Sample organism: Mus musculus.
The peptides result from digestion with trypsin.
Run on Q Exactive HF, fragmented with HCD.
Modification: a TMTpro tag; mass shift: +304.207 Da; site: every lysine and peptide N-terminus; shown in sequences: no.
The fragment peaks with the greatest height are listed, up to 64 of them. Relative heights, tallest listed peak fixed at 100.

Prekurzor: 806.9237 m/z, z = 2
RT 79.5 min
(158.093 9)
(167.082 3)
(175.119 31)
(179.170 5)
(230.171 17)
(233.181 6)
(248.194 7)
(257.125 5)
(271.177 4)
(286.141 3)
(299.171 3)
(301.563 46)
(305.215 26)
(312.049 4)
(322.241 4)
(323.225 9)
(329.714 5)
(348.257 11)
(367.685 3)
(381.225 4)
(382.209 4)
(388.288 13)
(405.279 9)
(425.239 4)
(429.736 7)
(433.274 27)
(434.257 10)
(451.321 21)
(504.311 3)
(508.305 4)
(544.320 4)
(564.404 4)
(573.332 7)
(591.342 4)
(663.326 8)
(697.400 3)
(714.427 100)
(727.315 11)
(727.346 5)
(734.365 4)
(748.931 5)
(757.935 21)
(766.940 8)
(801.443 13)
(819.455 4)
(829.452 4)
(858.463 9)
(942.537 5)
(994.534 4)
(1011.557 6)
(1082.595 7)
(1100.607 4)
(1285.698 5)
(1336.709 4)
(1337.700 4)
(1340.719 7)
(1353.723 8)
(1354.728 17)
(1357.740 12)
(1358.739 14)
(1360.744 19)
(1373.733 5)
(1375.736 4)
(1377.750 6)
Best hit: QAS[+79.9663]LDGLQQLR
Probability correct: 99%
Modified residues: phosphorylation on S3
Formula: C59[13C]7H115N18[15N]2O24P
Theoretical neutral mass: 1611.8306 Da
Cleavages seen: 7 of 10
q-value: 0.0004
Organism: Mus musculus
Neutral mass: 1611.833 Da
Residues the ladder does not order: G6-L7, Q8-L10
Peak identities: y1-NH3 158.09; y1 175.12; int(QQ) 257.13; y2-NH3 271.18; int(LDG) 286.14; int(GLQ) 299.17; whole tag 305.22; a1 405.28; b1 433.27; b2 504.31; y4 544.32; b3-H3PO4 573.33; y6-NH3 697.40; y6 714.43; parent-H3PO4^2 757.94; b5-H3PO4 801.44; y7 829.45; b6-H3PO4 858.46; y8 942.54; y9-H3PO4 1011.56; y10-H3PO4 1082.60